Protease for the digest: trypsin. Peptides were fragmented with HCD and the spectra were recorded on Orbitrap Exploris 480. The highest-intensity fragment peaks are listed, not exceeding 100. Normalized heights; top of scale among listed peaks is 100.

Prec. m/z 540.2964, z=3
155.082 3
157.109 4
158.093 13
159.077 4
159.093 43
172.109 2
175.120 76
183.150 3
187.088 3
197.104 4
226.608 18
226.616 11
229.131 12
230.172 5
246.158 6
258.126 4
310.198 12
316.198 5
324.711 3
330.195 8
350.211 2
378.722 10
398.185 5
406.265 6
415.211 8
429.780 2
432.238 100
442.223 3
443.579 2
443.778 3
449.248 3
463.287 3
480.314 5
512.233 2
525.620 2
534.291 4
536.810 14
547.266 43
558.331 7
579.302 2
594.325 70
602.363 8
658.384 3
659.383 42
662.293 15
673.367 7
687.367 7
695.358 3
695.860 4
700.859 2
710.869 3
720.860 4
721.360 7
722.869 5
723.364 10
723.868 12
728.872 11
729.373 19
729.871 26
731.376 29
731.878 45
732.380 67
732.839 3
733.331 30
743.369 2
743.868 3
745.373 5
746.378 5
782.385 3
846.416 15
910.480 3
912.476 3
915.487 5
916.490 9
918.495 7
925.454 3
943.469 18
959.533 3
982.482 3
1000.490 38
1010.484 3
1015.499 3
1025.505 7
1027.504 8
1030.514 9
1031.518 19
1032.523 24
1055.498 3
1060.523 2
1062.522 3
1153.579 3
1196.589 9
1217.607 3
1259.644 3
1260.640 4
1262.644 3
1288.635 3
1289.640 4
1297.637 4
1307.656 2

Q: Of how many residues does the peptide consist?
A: 12 residues.

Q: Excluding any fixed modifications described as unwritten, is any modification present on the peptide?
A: Yes, list a TMTpro tag on the N-terminus.

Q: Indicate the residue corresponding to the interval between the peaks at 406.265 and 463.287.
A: Observed difference: 57.022. Matching residue: glycine (G). Residue mass: 57.021.

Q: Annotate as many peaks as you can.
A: 175.120 [y1+ +R], 246.158 [y2+ +A], 432.238 [y3+ +W], 547.266 [y4+ +D], 662.293 [y5+ +D], 733.331 [y6+ +A], 846.416 [y7+ +L], 943.469 [y8+ +P], 1000.490 [y9+ +G], 406.265 [b1+ +(+304.21)-T], 463.287 [b2+ +G], 310.198 [b3++ +R], 443.778 [b6++ +GPL], 536.810 [b8++ +AD], 594.325 [b9++ +D], 687.367 [b10++ +W], 157.109 [y1-H2O+], 158.093 [y1-NH3+], 229.131 [y2-NH3+], 415.211 [y3-NH3+], 925.454 [y8-H2O+], 982.482 [y9-H2O+], 1196.589 [y11-NH3+], 602.363 [b3-NH3+], 659.383 [b4-NH3+], 330.195 [b4-NH3++], 378.722 [b5-NH3++], 534.291 [precursor-H2O+++], 155.082 [int GP], 258.126 [int WA], 159.093 [imm(W)]

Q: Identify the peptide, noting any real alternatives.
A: (+304.21)-TGRGPLADDWAR
Confidence in the match: very high, 99%
Alternatives: -

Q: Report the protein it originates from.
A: Membrane-associated phosphatidylinositol transfer protein 1 (Pitpnm1, O35954), residues 167 to 178.